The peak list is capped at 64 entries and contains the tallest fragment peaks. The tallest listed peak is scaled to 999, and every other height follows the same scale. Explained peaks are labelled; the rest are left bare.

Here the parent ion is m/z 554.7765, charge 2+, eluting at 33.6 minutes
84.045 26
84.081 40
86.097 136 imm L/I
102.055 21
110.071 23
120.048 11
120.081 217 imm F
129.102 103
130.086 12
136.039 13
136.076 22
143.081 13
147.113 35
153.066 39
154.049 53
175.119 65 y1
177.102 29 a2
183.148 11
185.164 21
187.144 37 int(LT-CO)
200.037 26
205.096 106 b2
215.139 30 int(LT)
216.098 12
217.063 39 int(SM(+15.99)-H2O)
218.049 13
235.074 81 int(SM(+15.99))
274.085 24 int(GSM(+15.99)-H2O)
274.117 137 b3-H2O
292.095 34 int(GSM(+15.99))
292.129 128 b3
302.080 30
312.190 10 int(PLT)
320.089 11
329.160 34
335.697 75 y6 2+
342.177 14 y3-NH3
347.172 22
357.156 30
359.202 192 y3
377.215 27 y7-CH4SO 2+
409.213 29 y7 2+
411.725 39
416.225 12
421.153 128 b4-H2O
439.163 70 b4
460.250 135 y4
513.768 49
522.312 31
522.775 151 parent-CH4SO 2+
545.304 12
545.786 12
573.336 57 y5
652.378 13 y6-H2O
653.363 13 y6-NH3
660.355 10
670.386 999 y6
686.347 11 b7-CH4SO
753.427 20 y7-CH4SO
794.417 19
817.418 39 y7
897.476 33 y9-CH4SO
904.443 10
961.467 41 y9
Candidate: FGSM(+15.99)PLTPSR [confident, 99%]
PTMs: oxidation on M4; Monoisotopic mass: 1107.5383 Da; Mass error: +0.2 ppm; Cleavages seen: 8 of 9; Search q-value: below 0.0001; Order not fixed by the main ion series: P8-S9

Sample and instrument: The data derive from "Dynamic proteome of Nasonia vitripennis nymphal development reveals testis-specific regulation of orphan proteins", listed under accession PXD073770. The sample originates from Nasonia vitripennis. enzyme=trypsin. The instrument in this experiment was Q Exactive HF.